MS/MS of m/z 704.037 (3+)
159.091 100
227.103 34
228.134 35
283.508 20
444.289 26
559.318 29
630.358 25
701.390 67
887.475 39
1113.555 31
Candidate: INLGTAALENPEWAADVIGR 90%
Bonds covered: 7 of 19
From protein: 1-(5-phosphoribosyl)-5-[(5-phosphoribosylamino)methylideneamino] imidazole-4-carboxamide isomerase (hisA, A0A4Y4B3E9)
Matched peaks: {"444.29": "y4", "559.32": "y5", "630.36": "y6", "701.39": "y7", "887.48": "y8", "1113.56": "y10", "228.13": "b2", "227.10": "int(PE)", "159.09": "immonium W"}

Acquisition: The sample was obtained from Microbacterium sp. Recorded for this sample: strain: Viu2A. Peptides were generated by digestion with trypsin. Acquisition instrument: Q Exactive HF.